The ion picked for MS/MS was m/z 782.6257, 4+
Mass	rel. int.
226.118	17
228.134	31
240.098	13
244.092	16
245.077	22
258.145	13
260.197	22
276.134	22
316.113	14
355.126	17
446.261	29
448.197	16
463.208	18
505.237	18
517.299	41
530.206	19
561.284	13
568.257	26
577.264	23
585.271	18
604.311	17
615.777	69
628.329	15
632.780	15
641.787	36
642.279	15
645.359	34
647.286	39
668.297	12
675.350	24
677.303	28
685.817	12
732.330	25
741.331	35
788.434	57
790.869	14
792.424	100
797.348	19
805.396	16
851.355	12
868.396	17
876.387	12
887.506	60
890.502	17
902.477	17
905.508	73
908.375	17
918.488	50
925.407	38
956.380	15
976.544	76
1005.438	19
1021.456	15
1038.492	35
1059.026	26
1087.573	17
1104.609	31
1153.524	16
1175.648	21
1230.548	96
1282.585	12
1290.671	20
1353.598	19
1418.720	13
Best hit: QANRDPDAGIDEAQVEQDAQALFQAGELK, probability 99%
Monoisotopic mass: 3126.4854 Da
Error: -3.7 ppm
Matched intensity: 64%
Bonds covered: 21 of 28
Species: Homo sapiens
Measured neutral mass: 3126.474 Da
Fragment ions: int QV at 228.134; int QD at 244.092; int DE at 245.077; y2 at 260.197; int FQ at 276.134; int DEA at 316.113; y4 at 446.261; b9^2+ at 463.208; y5 at 517.299; b5-NH3 at 568.257; b11^2+ at 577.264; b5 at 585.271; y6-NH3 at 628.329; b12-H2O^2+ at 632.780; b12^2+ at 641.787; y6 at 645.359; b13-H2O^2+ at 668.297; b13^2+ at 677.303; b14-H2O^2+ at 732.330; b14^2+ at 741.331; b15^2+ at 790.869; y7 at 792.424; b7 at 797.348; b8-NH3 at 851.355; b8 at 868.396; y8-H2O at 887.506; y8 at 905.508; b9-NH3 at 908.375; b9 at 925.407; y9 at 976.544; b10-NH3 at 1021.456; b10 at 1038.492; y10-NH3 at 1087.573; y10 at 1104.609; b11 at 1153.524; y11 at 1175.648; b12 at 1282.585; y12 at 1290.671; b13 at 1353.598; y13 at 1418.720

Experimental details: The sample comes from Homo sapiens. Sample conditions: material: lung tissue; clinical group: lung adenocarcinoma tumor; method: nanoLC-MS/MS, Q Exactive Plus, data-dependent, label-free. Fragmentation was done with HCD.